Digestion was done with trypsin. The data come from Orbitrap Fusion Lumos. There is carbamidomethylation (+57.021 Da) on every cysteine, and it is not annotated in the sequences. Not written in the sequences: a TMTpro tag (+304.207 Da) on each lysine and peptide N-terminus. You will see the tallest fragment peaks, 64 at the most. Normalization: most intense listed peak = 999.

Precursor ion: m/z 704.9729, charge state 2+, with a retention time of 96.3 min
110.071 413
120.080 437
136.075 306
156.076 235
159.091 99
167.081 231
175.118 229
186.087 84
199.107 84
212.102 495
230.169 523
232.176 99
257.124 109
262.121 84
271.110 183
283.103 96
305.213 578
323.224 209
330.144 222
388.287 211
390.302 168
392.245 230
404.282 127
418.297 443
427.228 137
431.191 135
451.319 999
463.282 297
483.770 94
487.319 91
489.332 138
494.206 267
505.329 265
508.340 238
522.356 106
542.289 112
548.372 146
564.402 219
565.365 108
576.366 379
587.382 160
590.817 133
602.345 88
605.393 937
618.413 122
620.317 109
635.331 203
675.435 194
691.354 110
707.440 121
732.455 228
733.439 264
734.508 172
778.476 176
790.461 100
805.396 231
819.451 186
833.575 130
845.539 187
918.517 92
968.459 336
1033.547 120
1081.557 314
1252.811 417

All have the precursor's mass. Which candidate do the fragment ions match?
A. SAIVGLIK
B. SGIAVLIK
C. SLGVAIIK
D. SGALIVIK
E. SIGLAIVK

Option A. Matched b and y fragment ions: 10 for A, 5 for B, 6 for C, 4 for D and 5 for E.

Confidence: 0.99
Interpreted peaks: y1 451.319; cleaved tag 305.213; b3 576.366; b2 463.282; b1 392.245; b5 732.455; y2 564.402; b4 675.435; b6 845.539; y4 734.508; a3 548.372; y5 833.575